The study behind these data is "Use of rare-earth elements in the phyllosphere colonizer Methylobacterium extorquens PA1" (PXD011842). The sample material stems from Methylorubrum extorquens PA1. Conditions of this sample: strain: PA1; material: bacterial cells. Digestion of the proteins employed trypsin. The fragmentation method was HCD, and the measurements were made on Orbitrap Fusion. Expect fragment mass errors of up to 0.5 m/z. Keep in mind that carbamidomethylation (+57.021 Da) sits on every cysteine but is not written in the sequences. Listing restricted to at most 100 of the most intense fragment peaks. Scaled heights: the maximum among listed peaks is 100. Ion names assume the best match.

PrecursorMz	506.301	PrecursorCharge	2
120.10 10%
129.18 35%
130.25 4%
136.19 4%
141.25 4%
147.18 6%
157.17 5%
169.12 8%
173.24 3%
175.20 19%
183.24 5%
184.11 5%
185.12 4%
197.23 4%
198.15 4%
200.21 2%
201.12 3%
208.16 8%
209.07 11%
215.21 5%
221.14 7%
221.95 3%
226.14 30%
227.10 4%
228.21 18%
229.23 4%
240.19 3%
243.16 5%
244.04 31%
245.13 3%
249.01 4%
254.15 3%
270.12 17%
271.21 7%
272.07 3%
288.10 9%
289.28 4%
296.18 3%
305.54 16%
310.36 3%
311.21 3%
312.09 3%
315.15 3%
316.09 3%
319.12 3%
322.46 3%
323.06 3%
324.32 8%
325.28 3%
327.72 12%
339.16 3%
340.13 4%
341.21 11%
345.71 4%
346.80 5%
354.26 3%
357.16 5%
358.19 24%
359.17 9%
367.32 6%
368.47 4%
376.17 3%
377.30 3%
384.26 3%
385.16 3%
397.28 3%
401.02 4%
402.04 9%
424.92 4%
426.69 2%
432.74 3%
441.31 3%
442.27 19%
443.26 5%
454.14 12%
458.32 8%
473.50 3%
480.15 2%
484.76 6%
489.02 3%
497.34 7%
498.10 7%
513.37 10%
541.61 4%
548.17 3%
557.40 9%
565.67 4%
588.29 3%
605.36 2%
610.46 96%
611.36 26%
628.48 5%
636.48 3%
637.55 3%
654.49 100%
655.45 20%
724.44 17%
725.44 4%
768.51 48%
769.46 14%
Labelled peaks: 175.20: y1 +R, 288.10: y2 +L, 458.32: y4 +VA, 557.40: y5 +V, 654.49: y6 +P, 768.51: y7 +N, 244.04: b2 +DK, 358.19: b3 +N, 228.21: b4++ +P, 724.44: b7 +VVA, 157.17: y1-H2O, 441.31: y4-NH3, 226.14: b2-H2O, 341.21: b3-NH3 or y3-H2O, 655.45: y6 M+1, 725.44: b7 M+1, 769.46: y7 M+1
Likeliest peptide: DKNPVVALR, near certain, 99%
Modified residues: none; Elemental formula: C44H78N14O13; Theoretical neutral mass: 1010.5873 Da; Share of listed intensity explained: 40%; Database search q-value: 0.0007; Protein: DNA-directed RNA polymerase subunit omega (rpoZ, A9VYZ2); Organism: Methylorubrum extorquens; Residues whose order the peaks leave open: D1-K2, V6-A7